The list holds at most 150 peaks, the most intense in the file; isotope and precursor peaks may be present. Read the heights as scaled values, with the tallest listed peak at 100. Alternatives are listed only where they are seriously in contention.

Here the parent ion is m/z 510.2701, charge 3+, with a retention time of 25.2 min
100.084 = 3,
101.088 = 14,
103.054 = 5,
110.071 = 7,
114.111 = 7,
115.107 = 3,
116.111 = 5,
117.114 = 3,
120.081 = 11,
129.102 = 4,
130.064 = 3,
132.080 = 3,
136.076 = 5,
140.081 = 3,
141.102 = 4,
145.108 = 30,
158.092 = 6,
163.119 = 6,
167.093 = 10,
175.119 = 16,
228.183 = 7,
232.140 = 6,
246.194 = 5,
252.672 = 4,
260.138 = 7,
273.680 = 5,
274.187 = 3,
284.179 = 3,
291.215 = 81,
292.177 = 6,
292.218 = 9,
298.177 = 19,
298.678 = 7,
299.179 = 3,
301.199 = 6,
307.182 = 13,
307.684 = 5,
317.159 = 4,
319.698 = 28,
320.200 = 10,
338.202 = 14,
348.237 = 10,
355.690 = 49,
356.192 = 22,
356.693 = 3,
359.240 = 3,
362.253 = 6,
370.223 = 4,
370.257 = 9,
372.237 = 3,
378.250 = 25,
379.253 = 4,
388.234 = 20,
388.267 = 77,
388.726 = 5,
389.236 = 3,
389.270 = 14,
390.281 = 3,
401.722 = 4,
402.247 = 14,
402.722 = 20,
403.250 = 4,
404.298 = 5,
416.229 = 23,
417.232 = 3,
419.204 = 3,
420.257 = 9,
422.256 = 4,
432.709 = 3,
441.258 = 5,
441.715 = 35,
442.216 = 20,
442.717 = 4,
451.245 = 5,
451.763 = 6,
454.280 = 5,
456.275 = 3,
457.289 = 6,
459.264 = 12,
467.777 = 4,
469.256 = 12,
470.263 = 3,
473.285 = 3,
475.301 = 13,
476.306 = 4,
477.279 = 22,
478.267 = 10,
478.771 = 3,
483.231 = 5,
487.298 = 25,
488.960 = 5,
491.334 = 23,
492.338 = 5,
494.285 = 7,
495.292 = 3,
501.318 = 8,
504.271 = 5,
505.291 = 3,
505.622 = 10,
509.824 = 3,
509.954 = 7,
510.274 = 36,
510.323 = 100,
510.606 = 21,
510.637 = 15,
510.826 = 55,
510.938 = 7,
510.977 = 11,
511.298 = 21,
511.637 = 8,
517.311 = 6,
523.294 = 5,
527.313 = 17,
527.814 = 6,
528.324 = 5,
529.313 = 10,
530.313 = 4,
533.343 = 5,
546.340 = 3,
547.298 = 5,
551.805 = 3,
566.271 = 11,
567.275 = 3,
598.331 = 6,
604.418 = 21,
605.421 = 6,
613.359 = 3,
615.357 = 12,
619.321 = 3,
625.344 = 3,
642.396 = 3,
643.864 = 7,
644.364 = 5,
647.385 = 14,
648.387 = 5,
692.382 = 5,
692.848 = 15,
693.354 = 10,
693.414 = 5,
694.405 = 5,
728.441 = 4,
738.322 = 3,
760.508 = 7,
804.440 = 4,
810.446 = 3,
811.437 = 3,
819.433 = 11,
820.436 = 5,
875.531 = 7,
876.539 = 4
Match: (+144.10)-FFRN(+0.98)GDTASPK(+144.10) (very strong)
PTMs: an iTRAQ 4-plex tag on the N-terminus, deamidation on N4 and an iTRAQ 4-plex tag on K11; Formula: C63[13C]6H105N17[15N]2O20; Monoisotopic mass: 1527.7925 Da; Intensity explained: 37%; Protein: Protein disulfide-isomerase (P4HB, P07237); Position in protein: 104-114; Organism: Homo sapiens; Neutral mass: 1527.788 Da; Residues whose order the peaks leave open: F2-R3, G5-D6
Fragment ions:
y1: 291.215
y2: 388.267
y3: 475.301
y4: 546.340
y5: 647.385
y7: 819.433
y10++: 619.321
b1: 292.177
b3++: 298.177
b4++: 355.690
b6++: 441.715
y1-NH3: 274.187
y2-H2O: 370.257
y3-H2O: 457.289
y4-H2O: 528.324
y4-NH3: 529.313
b6-H2O++: 432.709
b7-H2O++: 483.231
p-H2O+++: 504.271
p+++: 510.274
int. FRN(+0.98): 419.204
immonium F: 120.081
tag ion: 145.108
reporter ion: 114.111
reporter ion: 115.107
reporter ion: 116.111
reporter ion: 117.114
y1 isotope: 292.218
b3++ isotope: 298.678
b3++ 2nd isotope: 299.179
b4++ isotope: 356.192
b4++ 2nd isotope: 356.693
y2 isotope: 389.270
b6++ isotope: 442.216
b6++ 2nd isotope: 442.717
y3 isotope: 476.306
p+++ isotope: 510.606
p+++ 2nd isotope: 510.938
y4-NH3 isotope: 530.313
y5 isotope: 648.387
y7 isotope: 820.436

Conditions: Source species: Homo sapiens. Sample conditions: material: brain vessel tissue; groups in itraq mix: control and three intracranial aneurysm subgroups (pooled). Digestion of the proteins employed trypsin. Recorded with HCD fragmentation (instrument: LTQ Orbitrap).